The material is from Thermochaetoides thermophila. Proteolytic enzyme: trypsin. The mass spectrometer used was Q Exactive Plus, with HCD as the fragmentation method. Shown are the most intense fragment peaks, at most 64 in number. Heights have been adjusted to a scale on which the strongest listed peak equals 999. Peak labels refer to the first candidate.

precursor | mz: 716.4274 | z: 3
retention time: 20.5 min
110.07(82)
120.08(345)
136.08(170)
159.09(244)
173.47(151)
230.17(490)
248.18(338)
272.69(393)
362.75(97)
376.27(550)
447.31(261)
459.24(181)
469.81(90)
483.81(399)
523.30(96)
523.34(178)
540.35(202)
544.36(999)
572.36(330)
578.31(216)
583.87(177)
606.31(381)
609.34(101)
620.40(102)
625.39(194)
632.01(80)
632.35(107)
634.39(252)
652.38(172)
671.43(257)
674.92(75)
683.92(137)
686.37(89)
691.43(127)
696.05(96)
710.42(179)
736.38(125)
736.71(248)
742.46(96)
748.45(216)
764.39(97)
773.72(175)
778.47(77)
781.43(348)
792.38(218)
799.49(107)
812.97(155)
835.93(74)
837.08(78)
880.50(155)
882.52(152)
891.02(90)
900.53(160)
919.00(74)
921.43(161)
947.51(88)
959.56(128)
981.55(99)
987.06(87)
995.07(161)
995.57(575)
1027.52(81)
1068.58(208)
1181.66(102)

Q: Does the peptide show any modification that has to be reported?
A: Yep: a TMT 6/10/11-plex tag on the N-terminus, a TMT 6/10/11-plex tag on K2 and a TMT 6/10/11-plex tag on K12.

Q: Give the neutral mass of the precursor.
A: Mass (neutral) 2146.260 Da, computed as (m/z − 1.00728) × 3.

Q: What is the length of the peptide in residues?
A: 12 amino acid residues.

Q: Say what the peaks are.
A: 110.07 H immonium, 120.08 F immonium, 230.17 intact tag, 362.75 b2^2, 376.27 y1, 483.81 b4^2, 523.34 y2, 540.35 b5^2, 583.87 b6^2, 625.39 b7-H2O^2, 634.39 b7^2, 652.38 y3, 674.92 b8-H2O^2, 683.92 b8^2, 710.42 precursor-H2O^3, 748.45 b9^2, 781.43 y4, 812.97 b10^2, 880.50 y5, 891.02 y11^2, 1068.58 y7, 1181.66 y8

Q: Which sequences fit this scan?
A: [TMT6plex]-HK[TMT6plex]LEISTVEEFK[TMT6plex] (confident, 99%)